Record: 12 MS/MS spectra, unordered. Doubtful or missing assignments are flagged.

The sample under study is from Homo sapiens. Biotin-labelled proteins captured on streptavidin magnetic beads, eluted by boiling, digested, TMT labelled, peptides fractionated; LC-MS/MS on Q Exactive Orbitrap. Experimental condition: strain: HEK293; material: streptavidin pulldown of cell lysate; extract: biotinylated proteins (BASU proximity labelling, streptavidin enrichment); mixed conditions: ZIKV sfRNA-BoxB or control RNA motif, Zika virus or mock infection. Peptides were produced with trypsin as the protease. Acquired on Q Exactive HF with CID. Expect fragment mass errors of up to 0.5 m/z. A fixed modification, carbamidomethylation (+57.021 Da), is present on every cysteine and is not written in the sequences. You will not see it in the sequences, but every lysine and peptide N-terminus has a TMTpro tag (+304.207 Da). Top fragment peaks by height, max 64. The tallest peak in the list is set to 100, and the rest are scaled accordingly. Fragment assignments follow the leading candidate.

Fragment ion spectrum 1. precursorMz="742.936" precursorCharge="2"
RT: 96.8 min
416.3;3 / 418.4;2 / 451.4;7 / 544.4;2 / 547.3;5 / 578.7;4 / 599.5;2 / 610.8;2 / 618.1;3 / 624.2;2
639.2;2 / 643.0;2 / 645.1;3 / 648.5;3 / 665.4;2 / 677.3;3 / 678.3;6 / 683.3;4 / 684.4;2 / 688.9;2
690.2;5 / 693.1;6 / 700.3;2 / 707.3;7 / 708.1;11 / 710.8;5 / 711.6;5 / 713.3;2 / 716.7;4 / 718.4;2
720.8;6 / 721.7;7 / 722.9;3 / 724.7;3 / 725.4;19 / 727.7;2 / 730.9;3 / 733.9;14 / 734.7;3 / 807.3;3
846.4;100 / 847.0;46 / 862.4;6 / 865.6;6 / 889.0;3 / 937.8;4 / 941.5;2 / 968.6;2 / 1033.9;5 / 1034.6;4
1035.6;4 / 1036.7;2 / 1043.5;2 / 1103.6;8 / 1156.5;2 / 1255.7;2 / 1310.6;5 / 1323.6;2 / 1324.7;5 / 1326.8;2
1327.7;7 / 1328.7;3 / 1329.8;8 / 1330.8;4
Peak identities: y1 451.4, y2-H2O 547.3, p-H2O 2+ 733.9, b6 1034.6
Match: MLEELNK - 45%

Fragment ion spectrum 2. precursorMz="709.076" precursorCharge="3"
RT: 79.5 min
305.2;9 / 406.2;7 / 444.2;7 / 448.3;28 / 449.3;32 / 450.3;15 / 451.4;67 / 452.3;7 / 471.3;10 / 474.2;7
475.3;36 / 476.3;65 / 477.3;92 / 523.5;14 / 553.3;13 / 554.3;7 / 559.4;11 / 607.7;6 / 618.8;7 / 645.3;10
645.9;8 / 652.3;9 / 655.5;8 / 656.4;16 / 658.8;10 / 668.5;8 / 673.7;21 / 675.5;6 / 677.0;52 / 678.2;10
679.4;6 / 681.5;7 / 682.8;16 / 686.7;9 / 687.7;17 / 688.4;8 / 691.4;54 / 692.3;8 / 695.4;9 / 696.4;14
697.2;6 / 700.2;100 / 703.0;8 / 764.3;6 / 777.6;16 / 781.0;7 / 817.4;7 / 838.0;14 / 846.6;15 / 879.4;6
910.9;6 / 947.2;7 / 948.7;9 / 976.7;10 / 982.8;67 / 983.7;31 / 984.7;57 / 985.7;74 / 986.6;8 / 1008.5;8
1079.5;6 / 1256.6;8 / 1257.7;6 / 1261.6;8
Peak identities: a1 406.2, y1 451.4, y1 isotope 452.3, y4 2+ 559.4, b3 652.3, y8 2+ 781.0, y9 2+ 846.6, b5 879.4, b6 1008.5, b7 1079.5
Match: EMSVQEAYKK - 90%

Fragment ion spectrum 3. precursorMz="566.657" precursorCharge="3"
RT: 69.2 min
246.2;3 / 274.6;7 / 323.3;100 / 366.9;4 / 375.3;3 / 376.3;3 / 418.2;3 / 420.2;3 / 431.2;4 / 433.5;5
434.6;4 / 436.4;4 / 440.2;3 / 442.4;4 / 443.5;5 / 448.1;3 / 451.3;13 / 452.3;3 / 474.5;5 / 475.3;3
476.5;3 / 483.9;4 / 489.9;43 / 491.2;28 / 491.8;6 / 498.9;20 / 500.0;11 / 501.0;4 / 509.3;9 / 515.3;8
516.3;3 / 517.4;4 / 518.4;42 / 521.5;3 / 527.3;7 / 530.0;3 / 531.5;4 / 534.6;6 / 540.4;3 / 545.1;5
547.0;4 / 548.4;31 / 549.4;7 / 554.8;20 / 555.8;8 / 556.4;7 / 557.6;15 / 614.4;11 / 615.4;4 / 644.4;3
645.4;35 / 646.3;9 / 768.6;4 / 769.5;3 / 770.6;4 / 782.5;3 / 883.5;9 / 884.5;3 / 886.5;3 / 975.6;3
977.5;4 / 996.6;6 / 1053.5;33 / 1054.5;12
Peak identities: y3 2+ 323.3, b1 376.3, y1 451.3, y1 isotope 452.3, y7-H2O 2+ 509.3, y7 2+ 518.4, y2 548.4, y2 isotope 549.4, y3 645.4, y3 isotope 646.3, b8 1053.5, b8 isotope 1054.5
Match: ASSLSESSPPK - 99%

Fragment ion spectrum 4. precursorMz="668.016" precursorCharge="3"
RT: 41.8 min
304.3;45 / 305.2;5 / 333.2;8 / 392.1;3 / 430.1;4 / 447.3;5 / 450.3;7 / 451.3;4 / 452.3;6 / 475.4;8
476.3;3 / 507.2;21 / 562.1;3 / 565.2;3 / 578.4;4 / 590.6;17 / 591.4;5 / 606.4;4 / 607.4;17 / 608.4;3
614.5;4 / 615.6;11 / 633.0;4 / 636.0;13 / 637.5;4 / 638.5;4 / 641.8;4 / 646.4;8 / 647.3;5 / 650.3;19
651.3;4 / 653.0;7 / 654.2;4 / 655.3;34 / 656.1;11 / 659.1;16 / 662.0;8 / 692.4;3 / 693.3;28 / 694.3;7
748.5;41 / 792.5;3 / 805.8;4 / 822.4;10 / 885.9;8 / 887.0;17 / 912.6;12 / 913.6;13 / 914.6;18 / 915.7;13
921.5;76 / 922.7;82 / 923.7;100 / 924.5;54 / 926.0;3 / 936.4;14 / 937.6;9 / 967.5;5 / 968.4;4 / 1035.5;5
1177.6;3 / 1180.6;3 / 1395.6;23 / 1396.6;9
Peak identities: y2 2+ 304.3, b1 392.1, b2 507.2, b3 578.4, y8 2+ 590.6, y2 607.4, y2 isotope 608.4, y9-H2O 2+ 646.4, y9 2+ 655.3, b4 693.3, b4 isotope 694.3, y11 2+ 748.5, y4-NH3 792.5, y12 2+ 805.8, b5 822.4, b12 2+ 914.6, b6 936.4, b6 isotope 937.6, y6 967.5, b7 1035.5, y8 1180.6, b11 1395.6, b11 isotope 1396.6
Match: SDADENVSASDKR - 99%

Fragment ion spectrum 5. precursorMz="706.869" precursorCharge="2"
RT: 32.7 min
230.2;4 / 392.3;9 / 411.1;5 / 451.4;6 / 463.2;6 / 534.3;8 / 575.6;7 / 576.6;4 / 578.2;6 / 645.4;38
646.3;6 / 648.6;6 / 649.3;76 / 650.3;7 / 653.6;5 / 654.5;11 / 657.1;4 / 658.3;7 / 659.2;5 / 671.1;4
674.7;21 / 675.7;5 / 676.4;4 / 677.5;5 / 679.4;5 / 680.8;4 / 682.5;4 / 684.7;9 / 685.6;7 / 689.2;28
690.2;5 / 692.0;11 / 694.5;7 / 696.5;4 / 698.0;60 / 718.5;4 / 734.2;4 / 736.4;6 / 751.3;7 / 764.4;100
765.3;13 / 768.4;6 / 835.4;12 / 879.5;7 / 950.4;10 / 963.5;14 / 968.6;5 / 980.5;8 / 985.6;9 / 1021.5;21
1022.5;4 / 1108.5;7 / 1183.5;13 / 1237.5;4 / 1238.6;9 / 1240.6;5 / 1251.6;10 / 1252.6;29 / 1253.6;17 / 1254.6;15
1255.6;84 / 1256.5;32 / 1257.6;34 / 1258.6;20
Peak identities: b1 392.3, b2 463.2, b3 534.3, y5 578.2, b4 649.3, b4 isotope 650.3, y6 677.5, p-H2O 2+ 698.0, b5-H2O 718.5, b5 736.4, y7 764.4, y7 isotope 765.3, b6 835.4, y8 879.5, y9 950.4, b7 963.5, y10 1021.5, y10 isotope 1022.5, b10 1238.6
Match: SAADSVQSSTR - 99%

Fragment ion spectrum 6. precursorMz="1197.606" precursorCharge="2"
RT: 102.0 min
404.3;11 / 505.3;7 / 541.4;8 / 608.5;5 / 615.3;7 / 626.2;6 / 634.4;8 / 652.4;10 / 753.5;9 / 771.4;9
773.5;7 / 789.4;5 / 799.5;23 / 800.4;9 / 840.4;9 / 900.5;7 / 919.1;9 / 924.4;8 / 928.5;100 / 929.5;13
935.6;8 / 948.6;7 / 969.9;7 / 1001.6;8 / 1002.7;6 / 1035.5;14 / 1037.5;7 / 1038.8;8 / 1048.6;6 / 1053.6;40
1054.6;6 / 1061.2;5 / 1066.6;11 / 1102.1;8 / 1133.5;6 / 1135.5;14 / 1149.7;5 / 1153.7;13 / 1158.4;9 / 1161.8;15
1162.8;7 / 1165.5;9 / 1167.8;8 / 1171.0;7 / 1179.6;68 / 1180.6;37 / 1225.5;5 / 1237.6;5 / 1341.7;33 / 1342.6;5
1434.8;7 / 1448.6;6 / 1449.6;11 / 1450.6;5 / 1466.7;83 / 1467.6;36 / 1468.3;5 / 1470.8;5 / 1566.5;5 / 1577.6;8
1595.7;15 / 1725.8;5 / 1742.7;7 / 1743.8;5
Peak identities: b1 404.3, b2 505.3, b3-H2O or y3-H2O 634.4, y3 or b3 652.4, y4 753.5, a4 771.4, y13-H2O 2+ 789.4, b4 799.5, b4 isotope 800.4, a5 900.5, y6 924.4, b5 928.5, b5 isotope 929.5, y7-H2O 1035.5, y7 1053.6, b10 1341.7, b10 isotope 1342.6, y12-NH3 1449.6, y12-NH3 isotope 1450.6, y12 1466.7, y12 isotope 1467.6, b11 1470.8, y13 1595.7
Match: VTFFEPGSGDENGTSNK - 99%

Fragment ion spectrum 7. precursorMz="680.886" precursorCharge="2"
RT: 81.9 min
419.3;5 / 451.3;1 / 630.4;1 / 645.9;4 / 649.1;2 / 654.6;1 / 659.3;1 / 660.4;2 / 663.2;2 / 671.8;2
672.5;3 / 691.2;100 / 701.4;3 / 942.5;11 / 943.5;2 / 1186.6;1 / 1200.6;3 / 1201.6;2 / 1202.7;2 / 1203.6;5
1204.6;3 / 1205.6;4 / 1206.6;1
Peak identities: b1 419.3, b3 630.4, y5 660.4, b4 701.4, y8 942.5, y8 isotope 943.5, b8 1186.6
Match: NPNAPFQIR - 90%

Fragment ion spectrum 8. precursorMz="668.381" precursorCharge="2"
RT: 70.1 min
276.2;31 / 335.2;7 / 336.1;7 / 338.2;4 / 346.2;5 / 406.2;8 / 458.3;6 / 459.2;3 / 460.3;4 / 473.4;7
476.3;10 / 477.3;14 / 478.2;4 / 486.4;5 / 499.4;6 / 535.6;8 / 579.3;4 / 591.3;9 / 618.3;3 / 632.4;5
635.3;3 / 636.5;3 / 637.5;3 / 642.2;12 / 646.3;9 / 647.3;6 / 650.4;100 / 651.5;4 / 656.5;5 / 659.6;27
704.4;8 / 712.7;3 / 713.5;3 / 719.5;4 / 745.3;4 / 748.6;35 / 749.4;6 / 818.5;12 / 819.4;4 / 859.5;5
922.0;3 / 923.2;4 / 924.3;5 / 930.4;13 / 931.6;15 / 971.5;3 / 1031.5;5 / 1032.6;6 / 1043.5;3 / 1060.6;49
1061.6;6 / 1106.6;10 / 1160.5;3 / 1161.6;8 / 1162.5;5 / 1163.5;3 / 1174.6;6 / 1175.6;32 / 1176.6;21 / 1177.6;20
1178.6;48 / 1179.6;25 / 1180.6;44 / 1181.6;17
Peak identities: y2 276.2, b1 406.2, b2 477.3, b2 isotope 478.2, b3 591.3, y5 632.4, p-H2O 2+ 659.6, b4 704.4, y6 745.3, b5 818.5, b5 isotope 819.4, y7 859.5, y8 930.4, b6 931.6, a7 1032.6, b7-NH3 1043.5, b7 1060.6, b7 isotope 1061.6, b8 1161.6, b8 isotope 1162.5
Match: TANLNLETR - 99%

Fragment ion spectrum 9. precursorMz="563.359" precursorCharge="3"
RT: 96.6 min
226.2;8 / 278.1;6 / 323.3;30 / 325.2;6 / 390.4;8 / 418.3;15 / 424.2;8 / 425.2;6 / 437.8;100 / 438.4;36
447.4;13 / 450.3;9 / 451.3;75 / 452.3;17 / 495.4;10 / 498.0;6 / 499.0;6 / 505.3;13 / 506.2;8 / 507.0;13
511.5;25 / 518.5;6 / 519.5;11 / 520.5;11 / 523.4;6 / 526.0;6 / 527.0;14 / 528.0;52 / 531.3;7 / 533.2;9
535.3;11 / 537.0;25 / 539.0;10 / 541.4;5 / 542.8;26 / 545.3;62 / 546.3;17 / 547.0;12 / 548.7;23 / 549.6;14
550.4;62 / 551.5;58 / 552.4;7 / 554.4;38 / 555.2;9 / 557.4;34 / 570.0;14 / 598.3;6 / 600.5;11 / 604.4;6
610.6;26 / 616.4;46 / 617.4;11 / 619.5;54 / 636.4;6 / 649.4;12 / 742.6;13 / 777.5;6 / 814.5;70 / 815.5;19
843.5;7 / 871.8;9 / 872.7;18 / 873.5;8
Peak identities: y1 2+ 226.2, y3 2+ 325.2, a1 390.4, b1 418.3, y5 2+ 437.8, b6-H2O 2+ 447.4, y1 451.3, y1 isotope 452.3, b7-H2O 2+ 511.5, y7 2+ 537.0, y2 550.4, p-H2O 3+ 557.4, b8 2+ 570.0, b3-H2O 598.3, b9-H2O 2+ 610.6, b3 616.4, b3 isotope 617.4, b9 2+ 619.5, y3 649.4, y4 777.5, b5 814.5, b5 isotope 815.5
Match: LPTPTPQVVK - 99%

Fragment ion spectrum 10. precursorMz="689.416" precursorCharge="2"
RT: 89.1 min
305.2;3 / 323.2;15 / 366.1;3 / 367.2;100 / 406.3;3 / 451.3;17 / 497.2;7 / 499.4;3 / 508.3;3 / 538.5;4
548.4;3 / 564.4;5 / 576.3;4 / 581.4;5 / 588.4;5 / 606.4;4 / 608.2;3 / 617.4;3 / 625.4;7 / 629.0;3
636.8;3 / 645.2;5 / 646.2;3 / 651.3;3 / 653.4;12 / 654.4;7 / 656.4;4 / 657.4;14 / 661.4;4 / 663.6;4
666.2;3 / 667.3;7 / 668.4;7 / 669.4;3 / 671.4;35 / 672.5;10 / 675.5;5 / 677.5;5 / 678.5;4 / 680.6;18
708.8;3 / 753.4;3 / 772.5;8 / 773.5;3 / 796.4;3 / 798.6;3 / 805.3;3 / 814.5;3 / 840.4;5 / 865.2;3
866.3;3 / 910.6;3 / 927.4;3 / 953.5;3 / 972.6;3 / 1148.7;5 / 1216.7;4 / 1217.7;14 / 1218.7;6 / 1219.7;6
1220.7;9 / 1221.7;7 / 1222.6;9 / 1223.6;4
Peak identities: b1 406.3, y1 451.3, y2 538.5, b3-H2O 588.4, b3 606.4, y3 625.4, p-H2O 2+ 680.6, b4 753.4, y4 772.5, y4 isotope 773.5, b5 840.4, b6 927.4, y6 972.6
Match: TSLFSSK - 90%

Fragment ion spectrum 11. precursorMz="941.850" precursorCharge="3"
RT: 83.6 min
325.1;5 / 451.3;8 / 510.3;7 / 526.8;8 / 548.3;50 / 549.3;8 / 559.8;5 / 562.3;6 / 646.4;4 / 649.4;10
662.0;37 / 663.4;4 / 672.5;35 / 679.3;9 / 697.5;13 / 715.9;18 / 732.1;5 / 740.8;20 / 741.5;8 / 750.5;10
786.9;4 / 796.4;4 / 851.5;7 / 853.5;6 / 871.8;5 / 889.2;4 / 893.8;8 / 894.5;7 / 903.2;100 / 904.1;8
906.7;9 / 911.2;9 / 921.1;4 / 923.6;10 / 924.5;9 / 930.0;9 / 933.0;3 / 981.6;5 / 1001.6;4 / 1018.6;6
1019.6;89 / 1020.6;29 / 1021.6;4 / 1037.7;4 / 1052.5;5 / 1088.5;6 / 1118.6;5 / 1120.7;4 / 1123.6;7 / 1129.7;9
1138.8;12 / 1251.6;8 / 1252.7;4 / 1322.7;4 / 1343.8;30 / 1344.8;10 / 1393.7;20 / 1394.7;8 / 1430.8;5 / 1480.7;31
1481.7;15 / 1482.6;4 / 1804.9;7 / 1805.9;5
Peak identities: y3 2+ 325.1, y1 451.3, y7 2+ 510.3, b8 2+ 526.8, y2 548.3, y2 isotope 549.3, y8 2+ 559.8, y3 649.4, b11 2+ 662.0, y10 2+ 672.5, b4 679.3, b12 2+ 697.5, y11 2+ 715.9, b13 2+ 740.8, y4 750.5, y13 2+ 786.9, y5 851.5, b16-H2O 2+ 893.8, b16 2+ 903.2, b7 981.6, y7-H2O 1001.6, y7 1019.6, y7 isotope 1020.6, b19 2+ 1037.7, b8 1052.5, b20 2+ 1088.5, y8 1118.6, b9 1123.6, b21-H2O 2+ 1129.7, b21 2+ 1138.8, b10 1251.6, b10 isotope 1252.7, b11 1322.7, y10 1343.8, y10 isotope 1344.8, b12 1393.7, b12 isotope 1394.7, y11 1430.8, b13 1480.7, b13 isotope 1481.7, b16 1804.9, b16 isotope 1805.9
Match: STSVSSQAAQAASPQVPATTTPK - 99%

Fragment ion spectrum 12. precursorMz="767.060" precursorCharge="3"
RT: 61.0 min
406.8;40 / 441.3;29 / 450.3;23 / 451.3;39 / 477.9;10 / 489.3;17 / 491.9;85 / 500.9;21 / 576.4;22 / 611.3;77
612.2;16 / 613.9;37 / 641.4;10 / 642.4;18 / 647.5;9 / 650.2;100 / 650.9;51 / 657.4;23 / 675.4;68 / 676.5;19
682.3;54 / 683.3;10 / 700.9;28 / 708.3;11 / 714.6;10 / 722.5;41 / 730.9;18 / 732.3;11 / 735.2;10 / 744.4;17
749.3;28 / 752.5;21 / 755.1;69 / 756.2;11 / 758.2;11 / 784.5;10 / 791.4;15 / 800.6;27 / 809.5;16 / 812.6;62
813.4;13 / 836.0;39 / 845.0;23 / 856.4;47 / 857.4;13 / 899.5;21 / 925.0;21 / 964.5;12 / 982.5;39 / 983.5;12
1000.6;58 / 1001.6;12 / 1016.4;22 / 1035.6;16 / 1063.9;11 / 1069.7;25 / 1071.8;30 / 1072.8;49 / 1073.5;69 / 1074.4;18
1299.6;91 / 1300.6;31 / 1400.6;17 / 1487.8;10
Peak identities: b5 2+ 406.8, b6 2+ 450.3, y1 451.3, b2 489.3, b7 2+ 500.9, b3 576.4, y2 611.3, y2 isotope 612.2, b9 2+ 613.9, y9-H2O 2+ 641.4, b10 2+ 642.4, a4 647.5, y9 2+ 650.2, b4-H2O 657.4, b4 675.4, b4 isotope 676.5, y3 682.3, y3 isotope 683.3, y10 2+ 700.9, b11 2+ 722.5, y11 2+ 744.4, a5 784.5, b13-H2O 2+ 800.6, b13 2+ 809.5, b5 or y12 2+ 812.6, b14-H2O 2+ 836.0, b14 2+ 845.0, y5 856.4, y5 isotope 857.4, b6 899.5, b15 2+ 925.0, b7-H2O 982.5, b7-H2O isotope 983.5, b7 1000.6, b7 isotope 1001.6, y6 1016.4, y7 1073.5, y7 isotope 1074.4, y9 1299.6, y9 isotope 1300.6, y10 1400.6, y11 1487.8
Match: AISVHSTPEGCSSACK - 99%